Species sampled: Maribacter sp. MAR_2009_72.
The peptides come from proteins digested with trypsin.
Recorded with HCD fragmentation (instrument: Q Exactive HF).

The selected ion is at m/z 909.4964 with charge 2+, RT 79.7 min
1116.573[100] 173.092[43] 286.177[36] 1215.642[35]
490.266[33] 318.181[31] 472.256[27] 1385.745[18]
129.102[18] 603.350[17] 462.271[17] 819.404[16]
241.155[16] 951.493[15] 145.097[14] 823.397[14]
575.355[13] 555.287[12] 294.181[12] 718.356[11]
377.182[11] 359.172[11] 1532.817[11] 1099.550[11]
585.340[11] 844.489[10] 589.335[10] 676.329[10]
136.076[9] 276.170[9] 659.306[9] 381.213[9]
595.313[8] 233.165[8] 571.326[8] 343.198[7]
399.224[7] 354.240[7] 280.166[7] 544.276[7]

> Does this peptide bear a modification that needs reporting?
The answer is no.

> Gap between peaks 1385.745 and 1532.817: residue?
The step is 147.072; phenylalanine (F) has residue mass 147.068 and matches it.

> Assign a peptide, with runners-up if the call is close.
TAIFGIVPSITYNFKF, 99%

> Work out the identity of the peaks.
y2 at 294.181, y5 at 718.356, y6 at 819.404, y9 at 1116.573, y10 at 1215.642, y12 at 1385.745, y13 at 1532.817, b2 at 173.092, b3 at 286.177, b5 at 490.266, b6 at 603.350, y2-H2O at 276.170, y9-NH3 at 1099.550, b5-H2O at 472.256, b6-H2O at 585.340, a2 at 145.097, a5 at 462.271, a6 at 575.355, internal IFG at 318.181, internal PSIT at 399.224, internal PSITYN at 676.329, imm. Y at 136.076